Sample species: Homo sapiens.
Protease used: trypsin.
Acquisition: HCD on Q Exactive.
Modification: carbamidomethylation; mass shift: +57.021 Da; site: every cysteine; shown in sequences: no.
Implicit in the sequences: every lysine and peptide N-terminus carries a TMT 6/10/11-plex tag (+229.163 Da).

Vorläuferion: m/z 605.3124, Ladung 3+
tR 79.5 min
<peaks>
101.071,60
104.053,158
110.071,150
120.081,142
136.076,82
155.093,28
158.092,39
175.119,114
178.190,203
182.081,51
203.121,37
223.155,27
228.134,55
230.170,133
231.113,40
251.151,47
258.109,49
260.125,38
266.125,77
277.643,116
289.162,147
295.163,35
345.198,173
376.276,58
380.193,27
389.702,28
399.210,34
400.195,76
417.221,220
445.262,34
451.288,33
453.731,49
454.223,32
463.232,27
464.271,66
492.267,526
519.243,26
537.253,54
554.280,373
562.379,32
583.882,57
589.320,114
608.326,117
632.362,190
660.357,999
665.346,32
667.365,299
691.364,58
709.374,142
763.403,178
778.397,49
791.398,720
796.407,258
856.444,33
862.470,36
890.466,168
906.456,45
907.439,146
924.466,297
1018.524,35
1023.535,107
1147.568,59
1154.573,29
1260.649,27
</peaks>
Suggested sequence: DFPAMVQELHQGGR - 99%
Monoisotopic mass: 1812.9144 Da | Error: +0.5 ppm | Matched intensity: 85% | Backbone bonds with an ion: 12 of 13 | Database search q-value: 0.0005 | Protein match: Lysosomal alpha-glucosidase (GAA, P10253) | Protein positions: 423-436 | Stretches of unproven order: none
Annotated peaks:
101.07  Imm-Q
104.05  Imm-M
110.07  Imm-H
120.08  Imm-F
158.09  y1-NH3
175.12  y1
223.16  internal-LH-CO
228.13  internal-VQ
230.17  intact tag
251.15  internal-LH
258.11  internal-QE
266.13  internal-HQ
277.64  y5++
289.16  y3
345.20  b1
380.19  internal-ELH
389.70  y7-H2O++
399.21  y4-H2O
400.20  y4-NH3
417.22  y4
453.73  y8-H2O++
454.22  y8-NH3++
464.27  a2
492.27  b2
537.25  y5-NH3
554.28  y5
589.32  b3
632.36  a4
660.36  b4
667.37  y6
763.40  a5
778.40  y7-H2O
791.40  b5
796.41  y7
862.47  a6
890.47  b6
906.46  y8-H2O
907.44  y8-NH3
924.47  y8
1018.52  b7
1023.54  y9
1147.57  b8
1154.57  y10
1260.65  b9